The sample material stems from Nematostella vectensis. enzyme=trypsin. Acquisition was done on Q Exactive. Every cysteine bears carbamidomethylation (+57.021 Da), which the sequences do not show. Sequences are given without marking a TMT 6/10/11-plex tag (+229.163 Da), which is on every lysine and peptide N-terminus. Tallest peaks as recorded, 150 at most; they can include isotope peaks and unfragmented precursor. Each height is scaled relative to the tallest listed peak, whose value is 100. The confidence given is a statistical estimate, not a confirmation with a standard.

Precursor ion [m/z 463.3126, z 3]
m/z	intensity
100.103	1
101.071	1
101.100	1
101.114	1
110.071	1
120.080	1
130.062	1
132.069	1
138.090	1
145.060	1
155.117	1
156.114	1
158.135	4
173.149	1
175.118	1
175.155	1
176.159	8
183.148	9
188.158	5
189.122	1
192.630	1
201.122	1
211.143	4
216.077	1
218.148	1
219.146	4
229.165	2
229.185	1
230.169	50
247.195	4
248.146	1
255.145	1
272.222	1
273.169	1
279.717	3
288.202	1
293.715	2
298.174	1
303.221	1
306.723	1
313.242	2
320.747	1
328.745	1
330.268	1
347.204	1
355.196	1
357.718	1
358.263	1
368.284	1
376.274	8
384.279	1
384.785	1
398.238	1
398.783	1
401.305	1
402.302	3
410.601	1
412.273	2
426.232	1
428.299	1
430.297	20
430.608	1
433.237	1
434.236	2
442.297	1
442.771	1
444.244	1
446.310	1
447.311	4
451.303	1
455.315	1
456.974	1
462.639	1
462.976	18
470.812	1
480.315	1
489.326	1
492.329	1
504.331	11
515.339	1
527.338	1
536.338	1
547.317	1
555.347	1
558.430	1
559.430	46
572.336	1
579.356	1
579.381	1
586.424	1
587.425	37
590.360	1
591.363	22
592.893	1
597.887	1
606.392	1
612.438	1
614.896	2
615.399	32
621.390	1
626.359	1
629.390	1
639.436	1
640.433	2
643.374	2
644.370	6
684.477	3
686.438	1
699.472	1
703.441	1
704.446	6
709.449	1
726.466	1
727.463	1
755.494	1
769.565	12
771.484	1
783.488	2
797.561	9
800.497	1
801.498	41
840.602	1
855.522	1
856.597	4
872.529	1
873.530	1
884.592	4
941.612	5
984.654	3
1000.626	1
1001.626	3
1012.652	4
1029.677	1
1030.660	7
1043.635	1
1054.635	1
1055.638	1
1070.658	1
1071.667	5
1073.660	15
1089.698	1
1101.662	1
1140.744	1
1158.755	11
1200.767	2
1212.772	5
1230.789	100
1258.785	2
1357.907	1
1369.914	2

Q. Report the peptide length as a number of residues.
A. Length: 7 residues.

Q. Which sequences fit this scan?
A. KPLSGAK (almost certain)

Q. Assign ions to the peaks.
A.
230.169 whole tag
298.174 internal PLS
355.196 internal PLSG
358.263 y1-18
376.274 y1
426.232 internal PLSGA
447.311 y2
504.331 y3
559.430 a1
587.425 b1
591.363 y4
684.477 b2
686.438 y5-18
704.446 y5
769.565 a3
783.488 y6-18
797.561 b3
801.498 y6
856.597 a4
884.592 b4
941.612 b5
984.654 a6
1012.652 b6

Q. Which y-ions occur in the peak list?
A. y1, y2, y3, y4, y5 and y6.